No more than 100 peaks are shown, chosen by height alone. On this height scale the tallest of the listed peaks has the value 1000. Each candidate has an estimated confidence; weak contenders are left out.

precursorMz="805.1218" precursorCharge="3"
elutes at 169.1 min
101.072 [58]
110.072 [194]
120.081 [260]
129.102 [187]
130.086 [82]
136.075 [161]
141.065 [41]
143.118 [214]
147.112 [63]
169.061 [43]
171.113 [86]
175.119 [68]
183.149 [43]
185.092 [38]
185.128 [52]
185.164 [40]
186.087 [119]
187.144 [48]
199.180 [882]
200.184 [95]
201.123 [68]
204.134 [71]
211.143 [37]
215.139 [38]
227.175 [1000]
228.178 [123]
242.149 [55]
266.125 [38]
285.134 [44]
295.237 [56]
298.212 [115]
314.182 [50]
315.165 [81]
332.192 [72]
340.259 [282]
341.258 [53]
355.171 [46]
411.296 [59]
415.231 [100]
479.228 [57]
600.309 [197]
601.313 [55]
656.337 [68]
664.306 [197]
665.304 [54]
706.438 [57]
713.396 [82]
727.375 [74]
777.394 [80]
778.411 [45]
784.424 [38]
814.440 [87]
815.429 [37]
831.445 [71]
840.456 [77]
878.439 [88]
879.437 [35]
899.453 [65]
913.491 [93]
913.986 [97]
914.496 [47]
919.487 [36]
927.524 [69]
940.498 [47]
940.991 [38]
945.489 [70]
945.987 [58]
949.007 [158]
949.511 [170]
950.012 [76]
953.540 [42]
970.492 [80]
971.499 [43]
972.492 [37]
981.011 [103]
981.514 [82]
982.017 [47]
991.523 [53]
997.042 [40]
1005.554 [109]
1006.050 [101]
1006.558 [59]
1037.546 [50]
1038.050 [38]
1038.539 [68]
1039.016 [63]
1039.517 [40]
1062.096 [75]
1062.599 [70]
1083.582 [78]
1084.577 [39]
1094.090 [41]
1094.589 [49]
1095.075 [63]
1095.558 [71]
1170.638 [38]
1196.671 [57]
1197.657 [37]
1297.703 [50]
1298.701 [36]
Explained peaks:
147.112 y1 +K
204.134 y2 +G
332.192 y3 +Q
479.228 y4 +M[+15.9949]
664.306 y6 +GQ
777.394 y7 +I
878.439 y8 +T
991.523 y9 +L
945.489 y17^2
981.011 y18^2 +A
1037.546 y19^2 +L
1094.090 y20^2 +L
227.175 b2 +LL
340.259 b3 +L
129.102 y1-H2O
130.086 y1-NH3
314.182 y3-H2O
315.165 y3-NH3
415.231 y4-CH4SO
600.309 y6-CH4SO
713.396 y7-CH4SO
814.440 y8-CH4SO
927.524 y9-CH4SO
913.491 y17-CH4SO^2
949.007 y18-CH4SO^2
1005.554 y19-CH4SO^2
1062.096 y20-CH4SO^2
199.180 a2
242.149 internal-LAG
298.212 internal-LLA
411.296 internal-LLLA
101.072 Q immonium
200.184 a2 isotope
228.178 b2 isotope
601.313 y6-CH4SO isotope
665.304 y6 isotope
879.437 y8 isotope
913.986 y17-CH4SO^2 isotope
914.496 y17-CH4SO^2 2nd isotope
945.987 y17^2 isotope
949.511 y18-CH4SO^2 isotope
950.012 y18-CH4SO^2 2nd isotope
981.514 y18^2 isotope
982.017 y18^2 2nd isotope
1006.050 y19-CH4SO^2 isotope
1006.558 y19-CH4SO^2 2nd isotope
1038.050 y19^2 isotope
1062.599 y20-CH4SO^2 isotope
1094.589 y20^2 isotope
Peptide call: LLLLAGVDRLDKDLTIGQM[+15.9949]QGK, very strong, 99%
Theoretical neutral mass: 2412.3410 Da; Precursor error: +1.1 ppm; Bonds covered: 12 of 21; Observed mass: 2412.344 Da; Order not fixed by the main ion series: G6-D13, G17-Q18

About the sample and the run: The sample was sourced from Homo sapiens. Conditions of this sample: material: primary fibroblasts; treatment: interleukin 1-beta; extract: cytoplasmic fraction; method: Q Exactive, data-dependent, label-free. The digestion used trypsin. Ions fragmented via HCD.